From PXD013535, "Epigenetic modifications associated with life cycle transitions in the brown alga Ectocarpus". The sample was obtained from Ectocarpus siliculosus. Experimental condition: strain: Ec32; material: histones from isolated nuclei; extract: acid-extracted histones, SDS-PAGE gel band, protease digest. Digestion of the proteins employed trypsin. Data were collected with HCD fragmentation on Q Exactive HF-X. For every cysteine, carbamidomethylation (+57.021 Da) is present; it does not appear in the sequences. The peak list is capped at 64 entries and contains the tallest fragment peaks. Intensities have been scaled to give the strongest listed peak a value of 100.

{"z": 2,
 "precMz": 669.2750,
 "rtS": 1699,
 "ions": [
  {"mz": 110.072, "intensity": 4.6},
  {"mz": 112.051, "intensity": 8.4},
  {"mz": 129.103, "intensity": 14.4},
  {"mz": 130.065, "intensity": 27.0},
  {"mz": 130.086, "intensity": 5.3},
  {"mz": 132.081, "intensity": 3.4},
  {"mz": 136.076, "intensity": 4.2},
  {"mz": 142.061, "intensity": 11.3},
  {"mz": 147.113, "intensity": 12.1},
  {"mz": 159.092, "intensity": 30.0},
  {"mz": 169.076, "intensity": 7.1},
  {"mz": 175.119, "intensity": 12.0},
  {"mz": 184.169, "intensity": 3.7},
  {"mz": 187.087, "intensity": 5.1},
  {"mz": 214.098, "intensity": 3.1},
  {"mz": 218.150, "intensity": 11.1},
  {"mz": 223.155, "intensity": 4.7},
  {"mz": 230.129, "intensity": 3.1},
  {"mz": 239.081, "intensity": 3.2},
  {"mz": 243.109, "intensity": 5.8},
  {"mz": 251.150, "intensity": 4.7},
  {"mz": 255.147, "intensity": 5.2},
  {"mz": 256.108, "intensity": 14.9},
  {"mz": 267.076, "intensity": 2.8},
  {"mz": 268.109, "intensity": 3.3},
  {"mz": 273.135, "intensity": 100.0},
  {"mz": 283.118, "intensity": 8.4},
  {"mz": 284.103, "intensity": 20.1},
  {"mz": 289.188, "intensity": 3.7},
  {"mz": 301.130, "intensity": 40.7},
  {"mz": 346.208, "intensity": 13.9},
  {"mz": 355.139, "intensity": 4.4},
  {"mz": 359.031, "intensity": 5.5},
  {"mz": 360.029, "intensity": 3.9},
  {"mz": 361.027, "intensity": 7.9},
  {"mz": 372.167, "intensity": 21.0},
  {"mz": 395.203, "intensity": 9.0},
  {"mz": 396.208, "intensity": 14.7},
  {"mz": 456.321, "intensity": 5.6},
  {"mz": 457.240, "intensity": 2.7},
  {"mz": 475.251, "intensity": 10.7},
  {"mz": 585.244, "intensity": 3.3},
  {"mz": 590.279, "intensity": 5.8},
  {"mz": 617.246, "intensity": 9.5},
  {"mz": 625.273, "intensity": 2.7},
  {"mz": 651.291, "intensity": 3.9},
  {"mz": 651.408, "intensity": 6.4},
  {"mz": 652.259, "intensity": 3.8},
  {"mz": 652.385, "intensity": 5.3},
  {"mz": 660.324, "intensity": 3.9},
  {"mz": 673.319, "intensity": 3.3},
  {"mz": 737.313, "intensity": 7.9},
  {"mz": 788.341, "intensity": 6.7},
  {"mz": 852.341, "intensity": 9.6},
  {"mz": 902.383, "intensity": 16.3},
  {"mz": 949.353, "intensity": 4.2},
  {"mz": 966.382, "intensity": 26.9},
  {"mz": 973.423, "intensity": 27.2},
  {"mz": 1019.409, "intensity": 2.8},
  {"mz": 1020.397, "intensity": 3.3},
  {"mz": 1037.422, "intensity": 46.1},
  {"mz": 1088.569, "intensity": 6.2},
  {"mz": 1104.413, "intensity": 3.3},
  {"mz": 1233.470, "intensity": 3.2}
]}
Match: NWANDM[Oxidation]DEGAAK
Assignment confidence: 0.99
Molecular formula: C54H80N16O22S | Calculated monoisotopic mass: 1336.5354 Da | Error: +0.1 ppm | Share of listed intensity explained: 66% | Bonds covered: 10 of 11 | Source protein: Proteasome subunit alpha type (Esi_0003_0161, D7FW08) | Organism: Ectocarpus siliculosus | Observed mass: 1336.535 Da | Order not fixed by the main ion series: N1-W2
Marked peaks:
129.103 → y1-18
130.086 → y1-17
147.113 → y1
159.092 → immonium W
218.150 → y2
273.135 → a2
283.118 → b2-18
284.103 → b2-17
289.188 → y3
301.130 → b2
346.208 → y4
355.139 → b3-17
372.167 → b3
457.240 → y5-18
475.251 → y5
590.279 → y6
673.319 → y7-64
737.313 → y7
788.341 → y8-64
852.341 → y8
902.383 → y9-64
949.353 → y9-17
966.382 → y9
973.423 → y10-64
1019.409 → y10-18
1020.397 → y10-17
1037.422 → y10